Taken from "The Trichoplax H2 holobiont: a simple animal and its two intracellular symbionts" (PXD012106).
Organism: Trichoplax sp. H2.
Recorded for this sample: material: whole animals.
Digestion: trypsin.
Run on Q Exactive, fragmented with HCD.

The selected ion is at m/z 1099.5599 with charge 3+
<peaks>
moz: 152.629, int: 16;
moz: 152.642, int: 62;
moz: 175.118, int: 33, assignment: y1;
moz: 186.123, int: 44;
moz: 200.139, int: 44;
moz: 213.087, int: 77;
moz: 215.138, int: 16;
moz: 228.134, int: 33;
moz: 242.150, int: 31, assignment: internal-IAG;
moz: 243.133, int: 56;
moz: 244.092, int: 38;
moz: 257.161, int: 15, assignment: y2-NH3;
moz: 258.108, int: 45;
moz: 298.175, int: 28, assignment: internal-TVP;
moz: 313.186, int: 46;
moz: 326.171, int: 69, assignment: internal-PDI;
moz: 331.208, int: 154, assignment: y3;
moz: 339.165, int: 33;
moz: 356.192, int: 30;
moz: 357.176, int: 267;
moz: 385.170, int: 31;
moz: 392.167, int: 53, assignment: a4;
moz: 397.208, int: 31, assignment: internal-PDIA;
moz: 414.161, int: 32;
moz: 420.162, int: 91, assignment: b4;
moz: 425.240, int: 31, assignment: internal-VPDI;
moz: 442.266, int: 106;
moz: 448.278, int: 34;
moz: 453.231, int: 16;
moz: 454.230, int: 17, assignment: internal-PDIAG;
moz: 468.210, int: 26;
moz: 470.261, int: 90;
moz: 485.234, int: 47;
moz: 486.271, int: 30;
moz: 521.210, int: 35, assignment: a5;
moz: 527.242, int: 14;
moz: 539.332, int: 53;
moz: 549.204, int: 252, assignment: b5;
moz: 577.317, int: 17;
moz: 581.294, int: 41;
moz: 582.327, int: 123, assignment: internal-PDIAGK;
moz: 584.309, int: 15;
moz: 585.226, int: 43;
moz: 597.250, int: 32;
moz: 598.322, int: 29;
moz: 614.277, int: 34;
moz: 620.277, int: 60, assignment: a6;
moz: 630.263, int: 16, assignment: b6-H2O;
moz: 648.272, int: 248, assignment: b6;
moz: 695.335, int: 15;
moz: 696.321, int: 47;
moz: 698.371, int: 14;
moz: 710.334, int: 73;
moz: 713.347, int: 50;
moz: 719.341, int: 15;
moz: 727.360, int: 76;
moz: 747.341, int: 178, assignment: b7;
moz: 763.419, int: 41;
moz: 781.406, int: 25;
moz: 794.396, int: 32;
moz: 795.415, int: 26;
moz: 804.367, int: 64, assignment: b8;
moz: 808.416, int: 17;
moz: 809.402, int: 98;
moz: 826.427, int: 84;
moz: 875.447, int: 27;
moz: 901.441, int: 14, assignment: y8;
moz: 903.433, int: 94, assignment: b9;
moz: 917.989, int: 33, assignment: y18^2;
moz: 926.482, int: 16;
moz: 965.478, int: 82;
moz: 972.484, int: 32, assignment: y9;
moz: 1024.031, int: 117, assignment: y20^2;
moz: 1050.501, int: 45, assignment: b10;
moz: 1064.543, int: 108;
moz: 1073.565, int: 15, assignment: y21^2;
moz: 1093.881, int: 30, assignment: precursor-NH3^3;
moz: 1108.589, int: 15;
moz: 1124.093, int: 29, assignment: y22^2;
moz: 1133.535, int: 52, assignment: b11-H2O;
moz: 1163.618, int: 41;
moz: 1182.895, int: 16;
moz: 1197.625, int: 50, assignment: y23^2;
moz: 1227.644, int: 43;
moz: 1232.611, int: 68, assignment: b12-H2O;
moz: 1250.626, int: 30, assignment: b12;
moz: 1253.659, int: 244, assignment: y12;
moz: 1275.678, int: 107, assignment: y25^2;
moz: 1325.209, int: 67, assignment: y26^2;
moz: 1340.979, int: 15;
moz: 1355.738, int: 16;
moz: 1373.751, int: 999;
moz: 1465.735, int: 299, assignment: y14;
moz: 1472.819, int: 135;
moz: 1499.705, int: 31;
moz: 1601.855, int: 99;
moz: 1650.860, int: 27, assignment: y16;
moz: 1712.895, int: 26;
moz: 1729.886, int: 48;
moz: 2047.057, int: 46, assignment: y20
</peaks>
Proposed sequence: [Gln->pyro-Glu]-QNGHEVVGVFTVPDIAGKPDPLAAQAQQDGVR
Estimated confidence: 0.99
Mods: cyclisation to pyroglutamate on the N-terminus
Theoretical neutral mass: 3295.6586 Da
Mass error: -0.2 ppm
Share of listed intensity explained: 43%
Backbone bonds with an ion: 17 of 31
From protein: 10-formyltetrahydrofolate dehydrogenase (TRIADDRAFT_37496, B3RUH8)
Position in protein: 41-72
Order not shown by the fragments: Q1-H4, P13-D14, I15-A16, G17-K18, P19-D20, P21-A23, Q25-D29, G30-V31
Apparently also in the isolation window: IENIQEVPLVVSDSVESITK, 2+, precursor 1100.09. Ions: 243.13 [b2], 357.18 [b3], 448.28 [y4], 470.26 [b4], 577.32 [y5], 598.32 [b5], 727.36 [b6], 763.42 [y7], 826.43 [b7], 965.48 [y9], 1064.54 [y10], 1163.62 [y11], 1373.75 [y13], 1472.82 [y14], 1601.86 [y15]